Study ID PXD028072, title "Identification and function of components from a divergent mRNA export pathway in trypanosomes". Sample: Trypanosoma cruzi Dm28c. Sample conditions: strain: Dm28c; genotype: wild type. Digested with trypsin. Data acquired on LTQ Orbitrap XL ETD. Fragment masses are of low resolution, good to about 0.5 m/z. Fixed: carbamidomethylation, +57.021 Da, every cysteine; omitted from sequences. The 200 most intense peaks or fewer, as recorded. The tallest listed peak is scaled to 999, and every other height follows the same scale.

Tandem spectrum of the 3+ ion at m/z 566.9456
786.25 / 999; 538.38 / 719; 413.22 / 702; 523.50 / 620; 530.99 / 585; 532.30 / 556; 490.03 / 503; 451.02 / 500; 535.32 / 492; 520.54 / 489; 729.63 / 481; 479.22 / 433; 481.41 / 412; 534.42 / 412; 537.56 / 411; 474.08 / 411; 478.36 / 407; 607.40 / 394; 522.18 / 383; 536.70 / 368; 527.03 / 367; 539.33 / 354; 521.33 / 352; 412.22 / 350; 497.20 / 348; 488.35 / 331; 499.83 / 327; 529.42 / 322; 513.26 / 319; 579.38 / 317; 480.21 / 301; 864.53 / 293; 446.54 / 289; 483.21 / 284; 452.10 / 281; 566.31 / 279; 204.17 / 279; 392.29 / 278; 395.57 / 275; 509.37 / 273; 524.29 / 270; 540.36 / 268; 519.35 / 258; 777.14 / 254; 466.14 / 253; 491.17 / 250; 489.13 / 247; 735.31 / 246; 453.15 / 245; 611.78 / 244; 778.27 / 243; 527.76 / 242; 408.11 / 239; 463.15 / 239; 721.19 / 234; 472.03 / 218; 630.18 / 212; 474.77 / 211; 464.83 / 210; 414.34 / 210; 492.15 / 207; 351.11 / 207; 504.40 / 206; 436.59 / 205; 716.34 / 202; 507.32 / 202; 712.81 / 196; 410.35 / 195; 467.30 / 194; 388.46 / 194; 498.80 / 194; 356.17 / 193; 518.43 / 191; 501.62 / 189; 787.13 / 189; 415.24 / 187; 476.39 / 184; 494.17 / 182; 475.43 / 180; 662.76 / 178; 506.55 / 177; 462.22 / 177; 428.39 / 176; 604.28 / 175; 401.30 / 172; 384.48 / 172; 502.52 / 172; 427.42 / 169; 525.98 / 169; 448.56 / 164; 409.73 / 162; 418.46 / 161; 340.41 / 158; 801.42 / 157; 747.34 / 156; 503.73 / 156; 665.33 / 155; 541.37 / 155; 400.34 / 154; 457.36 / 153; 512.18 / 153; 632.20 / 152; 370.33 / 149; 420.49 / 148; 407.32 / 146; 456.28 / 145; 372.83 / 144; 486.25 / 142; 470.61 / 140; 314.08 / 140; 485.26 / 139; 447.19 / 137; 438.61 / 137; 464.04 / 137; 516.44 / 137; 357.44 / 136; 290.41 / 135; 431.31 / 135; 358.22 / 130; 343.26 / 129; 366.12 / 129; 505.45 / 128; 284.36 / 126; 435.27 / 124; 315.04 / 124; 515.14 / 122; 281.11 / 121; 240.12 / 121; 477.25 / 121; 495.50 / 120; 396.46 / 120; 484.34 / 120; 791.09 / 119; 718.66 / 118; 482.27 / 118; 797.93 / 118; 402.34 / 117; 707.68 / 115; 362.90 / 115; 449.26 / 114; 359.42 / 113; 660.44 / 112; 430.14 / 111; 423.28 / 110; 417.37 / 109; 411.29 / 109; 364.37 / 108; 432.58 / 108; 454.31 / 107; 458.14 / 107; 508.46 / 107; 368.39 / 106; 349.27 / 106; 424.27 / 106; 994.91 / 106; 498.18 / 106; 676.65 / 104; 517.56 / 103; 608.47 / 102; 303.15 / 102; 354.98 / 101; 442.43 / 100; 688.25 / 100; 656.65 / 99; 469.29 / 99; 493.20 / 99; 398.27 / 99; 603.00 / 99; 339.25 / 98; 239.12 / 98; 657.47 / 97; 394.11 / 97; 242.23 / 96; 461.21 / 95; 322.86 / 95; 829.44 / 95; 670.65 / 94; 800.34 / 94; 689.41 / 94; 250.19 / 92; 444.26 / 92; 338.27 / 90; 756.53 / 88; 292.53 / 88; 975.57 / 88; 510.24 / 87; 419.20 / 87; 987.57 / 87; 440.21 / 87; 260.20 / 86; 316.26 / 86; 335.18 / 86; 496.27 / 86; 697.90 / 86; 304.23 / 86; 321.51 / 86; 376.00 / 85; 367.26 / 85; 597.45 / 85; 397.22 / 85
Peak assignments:
b(2) 242.23
y(3) 407.32
y(4) 478.36
y(8) 2+ 497.20
b(5) 579.38
y(5) 607.40
y(5) iso1 608.47
y(12) 2+ 729.63
y(6) 735.31
y(13) 2+ 786.25
ID: KLEAHQQEQEAMTR, probability 0.99
Elemental formula: C69H115N23O25S | Matched intensity: 9% | Bond coverage: 8 of 13 | Stretches of unproven order: E3-H5, Q7-E8, M12-R14